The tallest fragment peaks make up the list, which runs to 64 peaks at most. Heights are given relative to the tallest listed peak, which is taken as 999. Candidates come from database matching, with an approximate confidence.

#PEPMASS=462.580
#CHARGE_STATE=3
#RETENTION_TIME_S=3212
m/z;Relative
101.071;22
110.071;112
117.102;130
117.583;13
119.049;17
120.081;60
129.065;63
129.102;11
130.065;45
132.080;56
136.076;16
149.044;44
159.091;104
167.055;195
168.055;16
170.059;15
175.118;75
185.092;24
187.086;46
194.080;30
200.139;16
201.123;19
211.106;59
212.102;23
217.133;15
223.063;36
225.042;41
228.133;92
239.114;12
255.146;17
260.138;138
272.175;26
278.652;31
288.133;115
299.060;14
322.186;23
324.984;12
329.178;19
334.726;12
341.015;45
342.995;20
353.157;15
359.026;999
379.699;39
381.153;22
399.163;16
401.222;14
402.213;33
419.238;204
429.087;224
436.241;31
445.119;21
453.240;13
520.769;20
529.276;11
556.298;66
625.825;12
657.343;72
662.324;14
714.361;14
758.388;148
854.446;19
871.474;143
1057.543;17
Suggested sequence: VQTWLTTHPFR (near certain, 99%)
Modified residues: none; Elemental formula: C65H96N18O16; Matched intensity: 35%; Bond coverage: 9 of 10; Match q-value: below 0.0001; Source protein: Putative Universal stress protein (NITMOv2_3935, A0A0K2GH84); Species: Nitrospira moscoviensis; Observed mass: 1384.718 Da; Order not fixed by the main ion series: V1-Q2
Explained peaks:
| m/z | ion |
|---|---|
| 101.071 | imm Q |
| 110.071 | imm H |
| 120.081 | imm F |
| 159.091 | imm W |
| 175.118 | y1 |
| 200.139 | a2 |
| 211.106 | b2-17 |
| 228.133 | b2 |
| 278.652 | y4(2+) |
| 322.186 | y2 |
| 329.178 | b3 |
| 379.699 | y6(2+) |
| 402.213 | y3-17 |
| 419.238 | y3 |
| 436.241 | y7(2+) |
| 453.240 | LTTH internal |
| 520.769 | y8-17(2+) |
| 529.276 | y8(2+) |
| 556.298 | y4 |
| 657.343 | y5 |
| 758.388 | y6 |
| 854.446 | y7-17 |
| 871.474 | y7 |
| 1057.543 | y8 |

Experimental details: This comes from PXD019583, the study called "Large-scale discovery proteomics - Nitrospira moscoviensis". organism=Nitrospira moscoviensis. Experimental condition: run type: fraction series; strain: M-1; genome: NZ_CP011801.1; material: cells; medium: NOB mineral salts medium with nitrite; setting: membrane bioreactor, steady state; extract: soluble protein fraction, high pH reversed-phase fractionated; fraction: high pH fraction 8. The protease used was trypsin. MS/MS acquired on Q Exactive.